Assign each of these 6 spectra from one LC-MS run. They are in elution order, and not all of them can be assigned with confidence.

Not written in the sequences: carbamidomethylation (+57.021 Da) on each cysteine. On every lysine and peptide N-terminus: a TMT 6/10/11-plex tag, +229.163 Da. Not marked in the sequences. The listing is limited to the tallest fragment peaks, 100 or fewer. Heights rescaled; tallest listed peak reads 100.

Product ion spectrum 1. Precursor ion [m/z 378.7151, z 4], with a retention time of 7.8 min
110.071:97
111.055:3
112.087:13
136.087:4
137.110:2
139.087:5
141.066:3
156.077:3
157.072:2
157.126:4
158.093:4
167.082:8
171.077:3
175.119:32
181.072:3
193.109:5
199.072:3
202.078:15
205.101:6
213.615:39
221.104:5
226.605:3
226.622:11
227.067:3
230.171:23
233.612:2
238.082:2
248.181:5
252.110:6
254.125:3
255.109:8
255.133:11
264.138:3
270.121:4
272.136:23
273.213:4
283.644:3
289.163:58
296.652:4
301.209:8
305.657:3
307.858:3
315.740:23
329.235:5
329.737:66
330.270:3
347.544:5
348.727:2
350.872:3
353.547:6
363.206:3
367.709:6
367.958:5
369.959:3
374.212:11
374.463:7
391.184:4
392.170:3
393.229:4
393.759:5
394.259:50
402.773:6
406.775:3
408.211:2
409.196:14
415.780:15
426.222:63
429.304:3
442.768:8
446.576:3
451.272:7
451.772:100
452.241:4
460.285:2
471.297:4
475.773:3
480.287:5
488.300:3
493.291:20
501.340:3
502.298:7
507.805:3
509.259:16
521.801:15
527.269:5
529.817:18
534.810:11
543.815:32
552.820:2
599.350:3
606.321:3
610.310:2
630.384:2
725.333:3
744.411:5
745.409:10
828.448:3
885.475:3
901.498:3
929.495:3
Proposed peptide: AKEDT[-18.0106]THNR
Confidence in the match: 50%
Lower-ranked matches: AKEDTT[-18.0106]HNR - 40%
Ions assigned (best match):
| m/z | ion |
|---|---|
| 110.071 | H immonium |
| 112.087 | R-NH3 immonium |
| 158.093 | y1-NH3+ |
| 171.077 | int. DT[-18.0106]-CO |
| 175.119 | y1+ |
| 199.072 | int. DT[-18.0106] |
| 205.101 | y3-NH3++ |
| 213.615 | y3++ |
| 230.171 | tag ion |
| 252.110 | int. HN |
| 255.133 | y4-H2O++ |
| 264.138 | y4++ |
| 272.136 | y2-NH3+ |
| 273.213 | a1+ |
| 289.163 | y2+ |
| 296.652 | y5-H2O++ |
| 301.209 | b1+ |
| 305.657 | y5++ |
| 329.737 | b2++ |
| 374.212 | precursor-H2O++++ |
| 374.463 | precursor-H2O++++ M+1 |
| 394.259 | b3++ |
| 408.211 | y3-H2O+ |
| 409.196 | y3-NH3+ |
| 426.222 | y3+ |
| 442.768 | b4-H2O++ |
| 446.576 | b8+++ |
| 451.772 | b4++ |
| 493.291 | b5++ |
| 509.259 | y4-H2O+ |
| 527.269 | y4+ |
| 534.810 | b6-H2O++ |
| 543.815 | b6++ |
| 606.321 | y8++ |
| 610.310 | y5+ |
| 725.333 | y6+ |

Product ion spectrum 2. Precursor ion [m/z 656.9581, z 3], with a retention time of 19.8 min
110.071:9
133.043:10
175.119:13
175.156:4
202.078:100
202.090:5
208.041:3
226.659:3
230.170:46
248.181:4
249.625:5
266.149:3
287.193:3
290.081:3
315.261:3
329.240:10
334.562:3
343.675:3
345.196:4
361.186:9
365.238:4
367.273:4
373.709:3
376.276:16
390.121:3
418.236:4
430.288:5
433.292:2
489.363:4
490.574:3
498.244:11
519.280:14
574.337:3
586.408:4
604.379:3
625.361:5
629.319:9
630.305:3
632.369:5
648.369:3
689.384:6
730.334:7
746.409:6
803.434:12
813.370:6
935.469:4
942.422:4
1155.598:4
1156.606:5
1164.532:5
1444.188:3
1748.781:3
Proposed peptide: GMTLGGGCEM[+15.9949]TMHADR
Confidence in the match: 98%
Ions assigned:
| m/z | ion |
|---|---|
| 110.071 | H immonium |
| 133.043 | C(cam) immonium |
| 175.119 | y1+ |
| 230.170 | tag ion |
| 249.625 | y4++ |
| 287.193 | b1+ |
| 361.186 | y3+ |
| 418.236 | b2+ |
| 498.244 | y4+ |
| 519.280 | b3+ |
| 632.369 | b4+ |
| 689.384 | b5+ |
| 730.334 | y6+ |
| 746.409 | b6+ |
| 803.434 | b7+ |
| 813.370 | y7-CH4SO+ |

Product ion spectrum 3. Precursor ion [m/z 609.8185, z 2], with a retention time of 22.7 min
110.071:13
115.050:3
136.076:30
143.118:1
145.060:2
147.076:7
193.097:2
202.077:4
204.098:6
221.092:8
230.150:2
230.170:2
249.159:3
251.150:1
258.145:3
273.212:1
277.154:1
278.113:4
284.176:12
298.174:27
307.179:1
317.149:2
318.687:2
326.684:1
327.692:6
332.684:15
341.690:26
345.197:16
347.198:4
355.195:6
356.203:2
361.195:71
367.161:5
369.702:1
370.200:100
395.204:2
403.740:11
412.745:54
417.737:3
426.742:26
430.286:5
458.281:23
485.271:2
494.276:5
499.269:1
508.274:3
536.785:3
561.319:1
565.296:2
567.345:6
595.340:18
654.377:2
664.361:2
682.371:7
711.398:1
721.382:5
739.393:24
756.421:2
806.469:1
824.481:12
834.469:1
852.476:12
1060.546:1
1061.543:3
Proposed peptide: DLHSGLYGGA
Confidence in the match: 99%
Ions assigned:
| m/z | ion |
|---|---|
| 110.071 | H immonium |
| 115.050 | int. GG |
| 136.076 | Y immonium |
| 145.060 | int. SG |
| 147.076 | y2+ |
| 193.097 | int. YG-CO |
| 204.098 | y3+ |
| 221.092 | int. YG |
| 230.170 | tag ion |
| 249.159 | int. LY-CO |
| 251.150 | int. LH |
| 258.145 | int. SGL |
| 277.154 | int. LY |
| 278.113 | int. YGG |
| 345.197 | b1+ |
| 361.195 | b5-H2O++ |
| 367.161 | y4+ |
| 370.200 | b5++ |
| 395.204 | int. LHSG |
| 417.737 | b6-H2O++ |
| 426.742 | b6++ |
| 430.286 | a2+ |
| 458.281 | b2+ |
| 499.269 | b7-H2O++ |
| 508.274 | b7++ |
| 536.785 | b8++ |
| 565.296 | b9++ |
| 567.345 | a3+ |
| 595.340 | b3+ |
| 654.377 | a4+ |
| 664.361 | b4-H2O+ |
| 682.371 | b4+ |
| 711.398 | a5+ |
| 721.382 | b5-H2O+ |
| 739.393 | b5+ |
| 824.481 | a6+ |
| 834.469 | b6-H2O+ |
| 852.476 | b6+ |

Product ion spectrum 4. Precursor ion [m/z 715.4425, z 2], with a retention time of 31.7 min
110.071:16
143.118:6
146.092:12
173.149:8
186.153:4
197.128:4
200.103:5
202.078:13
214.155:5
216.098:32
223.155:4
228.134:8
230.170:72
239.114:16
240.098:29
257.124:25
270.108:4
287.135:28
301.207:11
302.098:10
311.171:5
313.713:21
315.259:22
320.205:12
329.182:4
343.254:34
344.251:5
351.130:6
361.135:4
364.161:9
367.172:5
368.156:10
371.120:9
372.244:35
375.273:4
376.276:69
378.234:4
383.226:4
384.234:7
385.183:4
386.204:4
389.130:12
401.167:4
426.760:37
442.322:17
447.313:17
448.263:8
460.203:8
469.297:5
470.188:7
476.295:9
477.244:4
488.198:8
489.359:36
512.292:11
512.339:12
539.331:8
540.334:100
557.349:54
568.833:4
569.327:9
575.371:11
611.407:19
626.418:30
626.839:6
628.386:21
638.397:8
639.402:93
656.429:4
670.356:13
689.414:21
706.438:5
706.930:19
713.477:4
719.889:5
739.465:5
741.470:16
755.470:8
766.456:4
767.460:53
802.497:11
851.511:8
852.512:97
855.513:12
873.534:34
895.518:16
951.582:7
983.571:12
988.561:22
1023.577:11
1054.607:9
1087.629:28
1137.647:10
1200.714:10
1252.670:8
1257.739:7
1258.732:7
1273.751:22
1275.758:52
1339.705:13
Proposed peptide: IVDALNQAK
Confidence in the match: 99%
Ions assigned:
| m/z | ion |
|---|---|
| 230.170 | tag ion |
| 315.259 | a1+ |
| 343.254 | b1+ |
| 376.276 | y1+ |
| 442.322 | b2+ |
| 447.313 | y2+ |
| 557.349 | b3+ |
| 575.371 | y3+ |
| 628.386 | b4+ |
| 689.414 | y4+ |
| 706.438 | precursor-H2O++ |
| 706.930 | precursor-NH3++ |
| 713.477 | a5+ |
| 741.470 | b5+ |
| 802.497 | y5+ |
| 855.513 | b6+ |
| 873.534 | y6+ |
| 983.571 | b7+ |
| 988.561 | y7+ |
| 1054.607 | b8+ |
| 1087.629 | y8+ |

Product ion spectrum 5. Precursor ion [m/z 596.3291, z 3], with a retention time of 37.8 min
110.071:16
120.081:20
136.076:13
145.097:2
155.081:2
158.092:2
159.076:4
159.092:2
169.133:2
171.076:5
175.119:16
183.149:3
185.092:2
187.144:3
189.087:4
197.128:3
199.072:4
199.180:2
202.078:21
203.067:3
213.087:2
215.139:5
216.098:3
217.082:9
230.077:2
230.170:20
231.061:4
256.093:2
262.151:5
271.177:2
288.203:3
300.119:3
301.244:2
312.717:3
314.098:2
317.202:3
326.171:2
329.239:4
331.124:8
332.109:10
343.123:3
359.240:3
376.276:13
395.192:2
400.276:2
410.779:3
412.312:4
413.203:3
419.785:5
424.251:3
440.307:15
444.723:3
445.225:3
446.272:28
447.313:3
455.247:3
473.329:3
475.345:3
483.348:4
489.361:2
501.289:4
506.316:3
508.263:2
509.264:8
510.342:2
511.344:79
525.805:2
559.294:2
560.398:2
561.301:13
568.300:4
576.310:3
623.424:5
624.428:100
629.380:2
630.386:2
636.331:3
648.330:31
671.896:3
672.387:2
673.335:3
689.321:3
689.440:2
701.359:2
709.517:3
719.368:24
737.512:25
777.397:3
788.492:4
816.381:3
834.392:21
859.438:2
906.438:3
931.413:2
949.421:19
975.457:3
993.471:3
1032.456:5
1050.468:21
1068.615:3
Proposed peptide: PIALITDDASDSALR
Confidence in the match: 99%
Ions assigned:
| m/z | ion |
|---|---|
| 158.092 | y1-NH3+ |
| 159.076 | int. AS |
| 175.119 | y1+ |
| 187.144 | int. IT-CO |
| 189.087 | int. TD-CO |
| 197.128 | int. IT-H2O |
| 199.072 | int. TD-H2O |
| 203.067 | int. SD |
| 215.139 | int. IT |
| 217.082 | int. TD |
| 230.170 | tag ion |
| 231.061 | int. DD |
| 271.177 | y2-NH3+ |
| 288.203 | y2+ |
| 314.098 | int. TDD-H2O |
| 332.109 | int. TDD |
| 359.240 | y3+ |
| 412.312 | a2+ |
| 440.307 | b2+ |
| 446.272 | y4+ |
| 483.348 | a3+ |
| 511.344 | b3+ |
| 561.301 | y5+ |
| 624.428 | b4+ |
| 648.330 | y6+ |
| 701.359 | y7-H2O+ |
| 709.517 | a5+ |
| 719.368 | y7+ |
| 737.512 | b5+ |
| 816.381 | y8-H2O+ |
| 834.392 | y8+ |
| 931.413 | y9-H2O+ |
| 949.421 | y9+ |
| 1032.456 | y10-H2O+ |
| 1050.468 | y10+ |
| 1068.615 | b8+ |

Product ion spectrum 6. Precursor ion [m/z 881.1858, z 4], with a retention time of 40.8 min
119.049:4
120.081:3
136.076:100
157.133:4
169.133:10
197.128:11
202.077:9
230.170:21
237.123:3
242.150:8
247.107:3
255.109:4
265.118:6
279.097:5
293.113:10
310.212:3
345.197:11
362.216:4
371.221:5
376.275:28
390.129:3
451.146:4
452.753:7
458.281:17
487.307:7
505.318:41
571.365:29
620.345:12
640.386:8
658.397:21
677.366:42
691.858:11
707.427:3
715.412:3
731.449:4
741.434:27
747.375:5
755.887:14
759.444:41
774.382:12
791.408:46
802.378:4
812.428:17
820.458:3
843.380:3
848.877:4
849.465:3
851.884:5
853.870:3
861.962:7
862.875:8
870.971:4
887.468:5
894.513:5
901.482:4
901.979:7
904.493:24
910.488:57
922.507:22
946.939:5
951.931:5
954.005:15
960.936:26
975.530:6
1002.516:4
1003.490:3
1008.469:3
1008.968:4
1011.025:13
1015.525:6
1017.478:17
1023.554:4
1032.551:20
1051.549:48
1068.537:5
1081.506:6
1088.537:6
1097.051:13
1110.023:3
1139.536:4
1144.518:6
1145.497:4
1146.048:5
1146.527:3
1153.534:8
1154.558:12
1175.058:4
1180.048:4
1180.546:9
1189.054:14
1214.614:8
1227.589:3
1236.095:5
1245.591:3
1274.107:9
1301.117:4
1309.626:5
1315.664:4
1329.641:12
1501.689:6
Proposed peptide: unassigned

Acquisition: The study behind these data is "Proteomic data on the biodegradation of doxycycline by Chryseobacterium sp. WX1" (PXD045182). Organism of origin: Chryseobacterium sp. P567. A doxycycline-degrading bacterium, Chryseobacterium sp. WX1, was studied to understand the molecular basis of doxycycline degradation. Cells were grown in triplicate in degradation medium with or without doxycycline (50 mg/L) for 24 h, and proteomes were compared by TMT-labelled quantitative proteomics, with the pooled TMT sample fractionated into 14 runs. Experimental condition: strain: WX1; material: cells; time: 24 h; medium: doxycycline degradation medium. Protease used: trypsin. Instrument used: Orbitrap Exploris 480. Fragmentation used: HCD.